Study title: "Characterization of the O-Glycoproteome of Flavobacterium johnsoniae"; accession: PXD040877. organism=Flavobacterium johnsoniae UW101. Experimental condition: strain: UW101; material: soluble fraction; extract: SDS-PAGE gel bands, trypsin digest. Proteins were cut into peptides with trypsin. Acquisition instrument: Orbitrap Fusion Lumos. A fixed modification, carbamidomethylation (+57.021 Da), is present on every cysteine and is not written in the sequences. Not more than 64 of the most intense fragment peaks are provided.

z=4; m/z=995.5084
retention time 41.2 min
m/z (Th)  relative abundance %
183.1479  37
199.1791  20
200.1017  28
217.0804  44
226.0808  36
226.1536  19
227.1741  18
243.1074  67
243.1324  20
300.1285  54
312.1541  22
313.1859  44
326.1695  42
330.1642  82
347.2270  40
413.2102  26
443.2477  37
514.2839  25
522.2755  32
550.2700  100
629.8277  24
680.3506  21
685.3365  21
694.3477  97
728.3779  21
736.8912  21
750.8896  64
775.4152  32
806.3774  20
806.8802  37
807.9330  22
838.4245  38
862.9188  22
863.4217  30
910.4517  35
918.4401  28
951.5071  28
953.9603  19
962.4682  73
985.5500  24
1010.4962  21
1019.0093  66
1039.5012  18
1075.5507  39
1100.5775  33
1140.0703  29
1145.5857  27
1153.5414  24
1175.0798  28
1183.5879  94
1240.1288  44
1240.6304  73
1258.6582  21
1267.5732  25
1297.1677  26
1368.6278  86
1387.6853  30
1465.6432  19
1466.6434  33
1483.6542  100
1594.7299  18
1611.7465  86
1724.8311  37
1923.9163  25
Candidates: {"NQGLHPKPIDSAELLSEIIAQIKDTNNEYREDSLK": 0.99}
Modified residues: none
Calculated mass: 3978.0334 Da
Precursor error: -7.3 ppm
Intensity explained: 88%
Cleavages seen: 24 of 34
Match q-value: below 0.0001
Observed mass: 3978.004 Da
Residues whose order the peaks leave open: N1-Q2, P6-K7, P8-I9, S11-A12, A20-Q21, Y29-D32, S33-K35
Explained peaks: 1483.65: y12; 550.27: b5; 694.35: b13++; 1183.59: y20++; 1368.63: y11; 1611.75: y13; 330.16: int(LSE); 1240.63: y21++ isotope; 962.47: y16++; 243.11: b2; 1019.01: y17++; 750.89: b14++; 300.13: b3; 1240.13: y21++; 217.08: int(SE); 313.19: int(IAQ); 326.17: int(PID); 347.23: y3; 1075.55: y18++; 443.25: int(ELLS); 806.88: y13++ isotope; 1724.83: y14; 226.08: b2-NH3; 910.45: y7; 1466.64: y12-H2O isotope; 1100.58: b10; 775.42: b7; 522.28: a5; 1387.69: b13; 863.42: y14++ isotope; 1140.07: y19++; 918.44: y15-NH3++; 200.10: int(AQ); 1175.08: y20-NH3++; 413.21: b4; 1923.92: y16; 1267.57: y10; 1153.54: y9; 629.83: b12++; 985.55: b9; 312.15: int(LSE-H2O); 862.92: y14++; 685.34: b13-H2O++; 1010.50: y17-NH3++; 806.38: y13++; 243.13: int(EL); 199.18: int(LL-CO); 953.96: y16-NH3++; 226.15: int(PK); 1465.64: y12-H2O; 1039.50: y8; 227.17: int(LL); 1594.73: y13-NH3